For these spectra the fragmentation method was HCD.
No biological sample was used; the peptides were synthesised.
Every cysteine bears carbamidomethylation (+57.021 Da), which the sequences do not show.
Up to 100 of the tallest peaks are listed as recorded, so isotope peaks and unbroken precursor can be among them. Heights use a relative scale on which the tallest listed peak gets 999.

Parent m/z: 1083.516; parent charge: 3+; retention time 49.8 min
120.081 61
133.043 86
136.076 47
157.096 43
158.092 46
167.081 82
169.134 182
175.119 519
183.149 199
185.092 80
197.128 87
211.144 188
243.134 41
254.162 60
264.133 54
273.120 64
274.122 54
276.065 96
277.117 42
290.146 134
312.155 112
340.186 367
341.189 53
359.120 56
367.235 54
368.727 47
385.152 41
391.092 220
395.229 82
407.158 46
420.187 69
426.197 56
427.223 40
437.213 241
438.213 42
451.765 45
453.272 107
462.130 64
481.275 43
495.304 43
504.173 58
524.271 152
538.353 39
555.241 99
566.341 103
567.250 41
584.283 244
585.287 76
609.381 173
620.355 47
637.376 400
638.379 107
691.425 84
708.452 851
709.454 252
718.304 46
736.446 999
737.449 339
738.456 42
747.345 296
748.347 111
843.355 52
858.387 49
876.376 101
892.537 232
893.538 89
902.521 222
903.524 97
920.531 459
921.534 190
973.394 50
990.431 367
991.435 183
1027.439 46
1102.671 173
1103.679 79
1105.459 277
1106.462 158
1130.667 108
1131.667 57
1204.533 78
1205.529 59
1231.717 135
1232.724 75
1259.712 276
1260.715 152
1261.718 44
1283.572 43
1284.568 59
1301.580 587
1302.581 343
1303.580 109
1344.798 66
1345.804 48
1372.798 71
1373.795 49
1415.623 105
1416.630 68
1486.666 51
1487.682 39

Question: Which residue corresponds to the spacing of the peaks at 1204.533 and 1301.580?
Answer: Measured gap 97.047 versus residue mass 97.053: a match to proline (P).

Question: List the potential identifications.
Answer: RPGALAAVPSPLELCDDANPVDNEYFFDR (prob. 99%)

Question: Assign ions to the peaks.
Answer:
y1 175.119
y2 290.146
y3 437.213
y4 584.283
y5 747.345
y7 990.431
y8 1105.459
y9 1204.533
y10 1301.580
y11 1415.623
y12 1486.666
b2 254.162
b5 495.304
b6 566.341
b7 637.376
b8 736.446
b8 2+ 368.727
b10 920.531
b12 1130.667
b13 1259.712
b14 1372.798
y1-NH3 158.092
y2-NH3 273.120
y3-NH3 420.187
y4-NH3 567.250
y6-H2O 858.387
y10-H2O 1283.572
b7-NH3 620.355
b10-H2O 902.521
b10-H2O 2+ 451.765
a7 609.381
a8 708.452
a10 892.537
a12 1102.671
a13 1231.717
a14 1344.798
PS-CO internal 157.096
PS-H2O internal 167.081
VP-CO internal 169.134
PL-CO internal 183.149
PS internal 185.092
VP internal 197.128
PL internal 211.144
LE internal 243.134
LC internal 274.122
CD internal 276.065
PVD internal 312.155
PLE internal 340.186
DNE internal 359.120
CDD internal 391.092
PSPL internal 395.229
NEY internal 407.158
NPVD internal 426.197
PLEL internal 453.272
CDDA internal 462.130
PGALAA internal 481.275
LCDD internal 504.173
PSPLE internal 524.271
PVDNE internal 555.241
PVDNEY internal 718.304
F immonium 120.081
C(cam) immonium 133.043
Y immonium 136.076
PLE internal iso1 341.189
y3 iso1 438.213
y4 iso1 585.287
b7 iso1 638.379
a8 iso1 709.454
b8 iso1 737.449
b8 iso2 738.456
y5 iso1 748.347
a10 iso1 893.538
b10-H2O iso1 903.524
b10 iso1 921.534
y7 iso1 991.435
a12 iso1 1103.679
y8 iso1 1106.462
b12 iso1 1131.667
y9 iso1 1205.529
a13 iso1 1232.724
b13 iso1 1260.715
b13 iso2 1261.718
y10-H2O iso1 1284.568
y10 iso1 1302.581
y10 iso2 1303.580
a14 iso1 1345.804
b14 iso1 1373.795
y11 iso1 1416.630
y12 iso1 1487.682

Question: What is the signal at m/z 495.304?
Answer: The ion b5 gives the peak at m/z 495.304; it corresponds to the first 5 residues (RPGAL), charge 1+.

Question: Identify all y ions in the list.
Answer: y1, y2, y3, y4, y5, y7, y8, y9, y10, y11 and y12.

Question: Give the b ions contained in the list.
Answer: b2, b5, b6, b7, b8, b10, b12, b13 and b14.